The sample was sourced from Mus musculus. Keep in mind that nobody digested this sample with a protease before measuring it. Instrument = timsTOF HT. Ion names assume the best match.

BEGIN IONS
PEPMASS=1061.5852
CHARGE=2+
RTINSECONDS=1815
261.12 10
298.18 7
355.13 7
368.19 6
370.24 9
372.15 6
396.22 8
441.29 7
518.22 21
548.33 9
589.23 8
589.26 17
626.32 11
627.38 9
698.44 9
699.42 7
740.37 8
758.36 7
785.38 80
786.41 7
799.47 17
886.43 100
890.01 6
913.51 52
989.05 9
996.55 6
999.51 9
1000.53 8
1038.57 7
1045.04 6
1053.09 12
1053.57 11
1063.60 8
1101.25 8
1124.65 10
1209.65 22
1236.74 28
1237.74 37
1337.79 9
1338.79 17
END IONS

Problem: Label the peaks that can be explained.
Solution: 261.12 y2 +NQ | 518.22 y4 +QE | 589.26 y5 +A | 785.38 y7 +PV | 886.43 y8 +T | 999.51 y9 +I | 1209.65 y11 +PI | 370.24 b3 +KIQ | 627.38 b6 +ASV | 799.47 b8 +AT | 913.51 b9 +N | 1236.74 b12 +PII | 1337.79 b13 +T | 372.15 y3-H2O | 1053.09 precursor-NH3++ | 1237.74 b12 13C

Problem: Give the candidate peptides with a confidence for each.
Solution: {"KIQASVATNPIITPVAQENQ": "confident, 99%"}